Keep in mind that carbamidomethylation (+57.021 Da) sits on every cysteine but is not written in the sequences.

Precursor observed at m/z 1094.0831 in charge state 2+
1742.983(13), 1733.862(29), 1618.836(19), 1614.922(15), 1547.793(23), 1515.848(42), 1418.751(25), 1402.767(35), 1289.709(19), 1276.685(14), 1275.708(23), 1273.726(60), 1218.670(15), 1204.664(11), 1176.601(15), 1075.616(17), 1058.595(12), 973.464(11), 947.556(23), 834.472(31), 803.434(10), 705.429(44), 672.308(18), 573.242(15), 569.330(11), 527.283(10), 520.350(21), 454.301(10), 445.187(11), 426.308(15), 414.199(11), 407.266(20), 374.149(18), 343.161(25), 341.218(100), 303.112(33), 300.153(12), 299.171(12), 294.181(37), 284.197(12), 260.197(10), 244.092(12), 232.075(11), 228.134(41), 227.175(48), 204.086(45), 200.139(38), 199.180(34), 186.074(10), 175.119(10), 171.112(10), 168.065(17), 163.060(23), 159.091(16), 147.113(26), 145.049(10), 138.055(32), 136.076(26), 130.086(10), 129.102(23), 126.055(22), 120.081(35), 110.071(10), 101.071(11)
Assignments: 101.071 = immonium Q | 120.081 = immonium F | 175.119 = y1 | 232.075 = b2 | 299.171 = int. AQV | 303.112 = b3 | 341.218 = int. QVI | 374.149 = b4 | 445.187 = b5 | 573.242 = b6 | 672.308 = b7 | 803.434 = y7 | 1273.726 = y11 | 1402.767 = y12 | 1515.848 = y13 | 1614.922 = y14 | 1742.983 = y15
Putative IDs:
  CAAAAQVIEPFLLTALQQSR | confident, 99%
Mods: only the fixed ones
Monoisotopic mass: 2186.1518 Da
Explained intensity: 32%
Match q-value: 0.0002
Protein: AAEL014430-PA (AaeL_AAEL014430, Q16GC2)
Location: 218-237
Organism: Aedes aegypti
Neutral mass: 2186.152 Da
Order not fixed by the main ion series: C1-A2, P10-L13, T14-S19

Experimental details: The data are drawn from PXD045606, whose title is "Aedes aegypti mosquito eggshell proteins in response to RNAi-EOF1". The sample comes from Aedes aegypti aegypti. Digested with trypsin. Recorded on Q Exactive Plus.